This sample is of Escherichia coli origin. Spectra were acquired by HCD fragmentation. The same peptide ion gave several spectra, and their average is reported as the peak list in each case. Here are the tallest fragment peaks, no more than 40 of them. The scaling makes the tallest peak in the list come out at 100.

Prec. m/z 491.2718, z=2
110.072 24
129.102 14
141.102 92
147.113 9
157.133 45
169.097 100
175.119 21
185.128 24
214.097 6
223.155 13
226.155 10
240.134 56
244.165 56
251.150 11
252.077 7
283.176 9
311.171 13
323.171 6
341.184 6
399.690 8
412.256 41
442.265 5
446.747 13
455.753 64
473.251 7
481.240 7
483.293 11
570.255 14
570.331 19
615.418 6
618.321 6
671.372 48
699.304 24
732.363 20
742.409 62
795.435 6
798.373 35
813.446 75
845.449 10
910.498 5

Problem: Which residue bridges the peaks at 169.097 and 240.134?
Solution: Observed difference: 71.037. Matching residue: alanine (A). Residue mass: 71.037.

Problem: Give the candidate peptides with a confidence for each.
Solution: APAATSAPAPK, 0.99

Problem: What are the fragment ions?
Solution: 129.102 y1-H2O, 141.102 a2, 147.113 y1, 169.097 b2, 226.155 y2-H2O, 240.134 b3, 244.165 y2, 283.176 a4, 311.171 b4, 341.184 internal PAAT, 412.256 y4, 446.747 y10-H2O 2+, 455.753 y10 2+, 481.240 b6-H2O, 483.293 y5, 671.372 y7, 742.409 y8, 795.435 y9-H2O, 813.446 y9, 910.498 y10